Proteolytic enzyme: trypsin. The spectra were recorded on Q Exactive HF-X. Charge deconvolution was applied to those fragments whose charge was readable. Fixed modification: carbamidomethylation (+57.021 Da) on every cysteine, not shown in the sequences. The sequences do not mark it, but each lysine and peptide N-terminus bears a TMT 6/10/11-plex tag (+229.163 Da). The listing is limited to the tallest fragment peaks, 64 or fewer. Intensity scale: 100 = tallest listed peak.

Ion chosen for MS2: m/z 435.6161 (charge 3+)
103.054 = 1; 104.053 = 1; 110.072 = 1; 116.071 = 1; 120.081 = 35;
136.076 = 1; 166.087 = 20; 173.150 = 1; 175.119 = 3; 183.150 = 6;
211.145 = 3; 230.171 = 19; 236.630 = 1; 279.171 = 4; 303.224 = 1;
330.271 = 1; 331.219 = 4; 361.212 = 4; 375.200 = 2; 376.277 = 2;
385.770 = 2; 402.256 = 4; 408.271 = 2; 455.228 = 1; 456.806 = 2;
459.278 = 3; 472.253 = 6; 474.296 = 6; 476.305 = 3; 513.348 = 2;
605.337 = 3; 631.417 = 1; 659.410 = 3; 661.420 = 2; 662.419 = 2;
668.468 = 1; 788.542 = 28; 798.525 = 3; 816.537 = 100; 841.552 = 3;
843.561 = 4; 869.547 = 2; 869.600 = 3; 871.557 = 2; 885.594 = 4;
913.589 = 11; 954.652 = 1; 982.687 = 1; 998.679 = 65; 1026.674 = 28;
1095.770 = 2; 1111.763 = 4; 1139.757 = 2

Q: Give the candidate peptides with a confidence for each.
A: {"TAGKPILF": "secure, 99%"}

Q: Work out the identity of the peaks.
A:
m/z 816.54: b4
m/z 998.68: a6
m/z 120.08: F immonium
m/z 788.54: a4
m/z 1026.67: b6
m/z 166.09: y1
m/z 230.17: whole tag
m/z 913.59: b5
m/z 183.15: int(PI-CO)
m/z 279.17: y2
m/z 1111.76: a7
m/z 885.59: a5
m/z 331.22: b1
m/z 402.26: b2
m/z 798.53: b4-H2O
m/z 211.15: int(PI)
m/z 459.28: b3
m/z 1139.76: b7
m/z 303.22: a1